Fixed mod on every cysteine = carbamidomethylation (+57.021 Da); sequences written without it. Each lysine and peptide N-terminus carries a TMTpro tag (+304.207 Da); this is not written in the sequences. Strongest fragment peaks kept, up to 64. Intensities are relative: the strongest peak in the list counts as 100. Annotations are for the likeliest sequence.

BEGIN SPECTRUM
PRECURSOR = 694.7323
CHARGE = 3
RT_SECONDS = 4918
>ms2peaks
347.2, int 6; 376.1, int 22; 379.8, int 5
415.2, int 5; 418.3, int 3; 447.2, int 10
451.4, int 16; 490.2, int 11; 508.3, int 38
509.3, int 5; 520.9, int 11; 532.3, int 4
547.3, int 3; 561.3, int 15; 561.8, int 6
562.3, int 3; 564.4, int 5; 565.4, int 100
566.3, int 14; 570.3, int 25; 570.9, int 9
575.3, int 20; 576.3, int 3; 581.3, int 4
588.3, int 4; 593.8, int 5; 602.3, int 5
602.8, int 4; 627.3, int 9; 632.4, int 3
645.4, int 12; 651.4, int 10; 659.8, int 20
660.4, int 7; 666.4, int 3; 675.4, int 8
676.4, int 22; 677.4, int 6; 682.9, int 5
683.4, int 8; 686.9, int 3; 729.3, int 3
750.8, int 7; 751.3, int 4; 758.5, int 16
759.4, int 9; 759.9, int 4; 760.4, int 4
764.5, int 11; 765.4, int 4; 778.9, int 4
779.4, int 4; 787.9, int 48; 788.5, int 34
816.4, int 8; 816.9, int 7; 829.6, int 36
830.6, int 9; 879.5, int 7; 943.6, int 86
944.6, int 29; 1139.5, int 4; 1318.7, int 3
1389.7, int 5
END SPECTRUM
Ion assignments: {"y4^2": 347.2, "b1": 418.3, "y1": 451.4, "y2": 508.3, "y2+i": 509.3, "b7^2": 520.9, "b2": 532.3, "y8-H2O^2": 561.3, "y3": 565.4, "y3+i": 566.3, "y8^2": 570.3, "b8^2": 602.3, "y9^2 or b3-H2O": 627.3, "b3": 645.4, "b9^2": 659.8, "y4-H2O": 675.4, "y4-NH3": 676.4, "y4-NH3+i": 677.4, "b4": 758.5, "y5": 764.5, "y5+i": 765.4, "b12-H2O^2": 778.9, "b12^2": 787.9, "b13^2": 816.4, "b5": 829.6, "b5+i": 830.6, "y6": 879.5, "b6": 943.6, "b6+i": 944.6, "y8": 1139.5, "b9": 1318.7, "b10": 1389.7}
Top candidate: LNLLANPYDAQGGK - 99%
Modified residues: only the fixed ones; Elemental formula: C81[13C]14H154N20[15N]4O27; Calculated monoisotopic mass: 2081.1766 Da; Precursor error: -0.8 ppm; Explained intensity: 71%; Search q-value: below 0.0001; Source protein: Glycosyl hydrolase (KY5_7052c, A0A291QJS6); Precursor neutral mass: 2081.175 Da

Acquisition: The sample is from Streptomyces formicae. Conditions of this sample: material: whole-cell biomass; medium: SFM agar; time: 5 days growth. The protein sample was treated with trypsin for digestion. Spectra from Orbitrap Eclipse, fragmentation method CID. Low-resolution MS/MS; allow 0.5 m/z on fragment masses.